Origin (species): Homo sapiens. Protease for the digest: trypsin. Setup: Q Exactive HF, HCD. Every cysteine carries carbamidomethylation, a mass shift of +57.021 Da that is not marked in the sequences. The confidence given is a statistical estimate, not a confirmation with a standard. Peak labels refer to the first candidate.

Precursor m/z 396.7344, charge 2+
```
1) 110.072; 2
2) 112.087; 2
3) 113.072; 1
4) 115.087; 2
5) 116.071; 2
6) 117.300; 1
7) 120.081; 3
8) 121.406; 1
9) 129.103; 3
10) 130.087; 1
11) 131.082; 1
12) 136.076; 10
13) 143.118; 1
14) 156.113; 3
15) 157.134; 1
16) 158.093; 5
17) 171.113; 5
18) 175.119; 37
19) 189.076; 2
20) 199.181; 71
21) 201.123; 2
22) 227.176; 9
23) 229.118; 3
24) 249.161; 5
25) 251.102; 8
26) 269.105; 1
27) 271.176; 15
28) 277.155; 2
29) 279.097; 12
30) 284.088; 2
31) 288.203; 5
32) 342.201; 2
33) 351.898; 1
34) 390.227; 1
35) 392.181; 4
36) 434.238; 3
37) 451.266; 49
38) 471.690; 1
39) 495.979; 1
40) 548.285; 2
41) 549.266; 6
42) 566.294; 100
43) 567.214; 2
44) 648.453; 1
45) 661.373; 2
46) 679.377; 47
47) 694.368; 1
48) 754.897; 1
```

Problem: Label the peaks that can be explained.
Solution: 566.294 [y5] | 199.181 [a2] | 451.266 [y4] | 679.377 [y6] | 227.176 [b2] | 229.118 [LD internal] | 116.071 [y1] | 548.285 [y5-H2O] | 342.201 [b3] | 201.123 [LD-CO internal] | 661.373 [y6-H2O] | 110.072 [imm. H]

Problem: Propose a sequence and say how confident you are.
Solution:
1. LLDVVHP | 0.90